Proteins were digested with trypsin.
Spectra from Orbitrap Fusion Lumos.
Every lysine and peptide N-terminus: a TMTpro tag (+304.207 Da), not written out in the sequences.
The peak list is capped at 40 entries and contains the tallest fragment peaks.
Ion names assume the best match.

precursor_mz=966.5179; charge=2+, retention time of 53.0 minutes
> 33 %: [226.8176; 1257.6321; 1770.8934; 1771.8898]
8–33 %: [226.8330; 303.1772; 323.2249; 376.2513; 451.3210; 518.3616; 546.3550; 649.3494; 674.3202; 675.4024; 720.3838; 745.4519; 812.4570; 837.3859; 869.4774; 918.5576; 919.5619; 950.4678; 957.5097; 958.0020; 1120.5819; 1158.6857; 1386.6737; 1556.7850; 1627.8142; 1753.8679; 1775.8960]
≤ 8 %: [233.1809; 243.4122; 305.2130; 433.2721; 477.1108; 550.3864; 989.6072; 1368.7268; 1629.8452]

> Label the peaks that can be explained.
y2 303.1772, intact tag 305.2130, b1 376.2513, b2 433.2721, a3 518.3616, b3 546.3550, y5 674.3202, b4 675.4024, b5 812.4570, y6 837.3859, b6 869.4774, y7 950.4678, prec-H2O²⁺ 957.5097, prec-NH3²⁺ 958.0020, y9 1120.5819, y10 1257.6321, y11 1386.6737, y13 1556.7850, b12 1629.8452

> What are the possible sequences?
AGIEHGLLYNQEQR - firm, 99%

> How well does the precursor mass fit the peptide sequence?
The m/z calculates to 966.5166, so the error is +1.4 ppm.